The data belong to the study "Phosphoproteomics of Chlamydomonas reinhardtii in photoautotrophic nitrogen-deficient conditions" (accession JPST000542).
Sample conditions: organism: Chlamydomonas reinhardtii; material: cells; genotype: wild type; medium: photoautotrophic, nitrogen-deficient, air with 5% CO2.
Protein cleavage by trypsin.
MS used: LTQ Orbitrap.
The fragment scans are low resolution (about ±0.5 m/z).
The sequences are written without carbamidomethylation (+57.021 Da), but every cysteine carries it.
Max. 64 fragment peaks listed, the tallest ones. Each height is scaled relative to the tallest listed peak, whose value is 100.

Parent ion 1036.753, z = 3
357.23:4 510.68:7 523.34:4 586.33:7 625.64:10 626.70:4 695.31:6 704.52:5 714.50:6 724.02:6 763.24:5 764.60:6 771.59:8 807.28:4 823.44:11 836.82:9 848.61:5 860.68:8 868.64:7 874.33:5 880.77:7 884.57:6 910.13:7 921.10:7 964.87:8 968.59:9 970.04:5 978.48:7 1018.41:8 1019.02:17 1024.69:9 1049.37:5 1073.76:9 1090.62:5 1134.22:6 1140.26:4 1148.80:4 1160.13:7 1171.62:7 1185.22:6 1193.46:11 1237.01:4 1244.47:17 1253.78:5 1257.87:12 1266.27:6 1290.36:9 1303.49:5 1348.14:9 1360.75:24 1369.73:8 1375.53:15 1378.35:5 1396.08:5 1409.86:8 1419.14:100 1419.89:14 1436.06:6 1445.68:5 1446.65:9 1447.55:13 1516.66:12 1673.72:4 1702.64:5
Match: FGLADVDSEDEEEDEDGELY(ph)GAGGSAVPR (confidence 0.55); else FGLADVDS(ph)EDEEEDEDGELYGAGGSAVPR (confidence 0.30)
Measured neutral mass: 3107.237 Da
Identified fragments for the leading candidate:
- 586.33: y6
- 714.50: y8
- 771.59: y9
- 836.82: y16^2
- 1049.37: b10
- 1244.47: y23-H2O^2
- 1290.36: b24^2
- 1360.75: y25^2 or b26-H2O^2
- 1369.73: b26^2
- 1396.08: y26^2
- 1419.14: b27^2